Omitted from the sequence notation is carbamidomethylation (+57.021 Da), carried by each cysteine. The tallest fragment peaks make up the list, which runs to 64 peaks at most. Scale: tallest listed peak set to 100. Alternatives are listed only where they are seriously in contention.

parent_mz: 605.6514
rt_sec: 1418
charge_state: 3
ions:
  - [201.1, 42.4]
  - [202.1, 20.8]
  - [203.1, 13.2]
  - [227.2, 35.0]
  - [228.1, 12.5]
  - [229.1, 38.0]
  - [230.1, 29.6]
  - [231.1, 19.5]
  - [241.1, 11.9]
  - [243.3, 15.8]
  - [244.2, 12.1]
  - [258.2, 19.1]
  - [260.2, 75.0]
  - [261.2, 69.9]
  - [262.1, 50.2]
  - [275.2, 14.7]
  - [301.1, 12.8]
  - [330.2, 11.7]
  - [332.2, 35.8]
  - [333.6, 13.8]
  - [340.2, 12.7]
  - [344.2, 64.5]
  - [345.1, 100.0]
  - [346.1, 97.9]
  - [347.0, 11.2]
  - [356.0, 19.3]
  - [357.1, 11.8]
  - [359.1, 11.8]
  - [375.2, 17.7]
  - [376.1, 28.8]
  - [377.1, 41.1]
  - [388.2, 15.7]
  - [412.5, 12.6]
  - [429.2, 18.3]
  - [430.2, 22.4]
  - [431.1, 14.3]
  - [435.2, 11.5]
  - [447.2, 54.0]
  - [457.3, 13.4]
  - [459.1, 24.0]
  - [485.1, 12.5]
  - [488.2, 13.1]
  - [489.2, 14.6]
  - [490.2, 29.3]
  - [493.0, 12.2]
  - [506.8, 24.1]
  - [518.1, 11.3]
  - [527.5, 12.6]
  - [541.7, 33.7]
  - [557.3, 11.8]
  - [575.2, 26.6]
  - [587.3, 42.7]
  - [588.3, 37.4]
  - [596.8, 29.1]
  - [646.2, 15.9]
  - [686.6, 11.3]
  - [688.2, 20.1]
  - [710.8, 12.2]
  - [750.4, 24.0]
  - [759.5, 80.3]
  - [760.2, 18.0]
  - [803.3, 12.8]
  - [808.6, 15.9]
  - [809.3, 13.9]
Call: VVVPEEEETDIKN[Deamidated]GKK
Probability: 98%
Formula: C78H131N19O30 | Intensity explained: 18% | Backbone bonds with an ion: 7 of 15 | Protein match: Transcription termination/antitermination protein NusG (nusG, Q06795) | Residues: 38-53
Fragment matches: y2 +KK 275.2, y3 +G 332.2, y4 +N[Deamidated] 447.2, y5 +K 575.2, y7 +DI 803.3, y12^2 710.8, y13^2 +P 759.5, y2-NH3 258.2, y4-H2O 429.2, b9^2 or y13^3 506.8, y5-H2O or b15^3 557.3

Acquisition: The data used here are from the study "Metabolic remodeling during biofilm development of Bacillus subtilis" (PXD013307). The sample was prepared from Bacillus subtilis subsp. subtilis NCIB 3610 = ATCC 6051 = DSM 10. Conditions of this sample: strain: NCIB 3610; material: pellicle biofilm cells; time: 28 h. Digest: trypsin. Fragmented by HCD. Fragment m/z values are accurate only to about 0.5.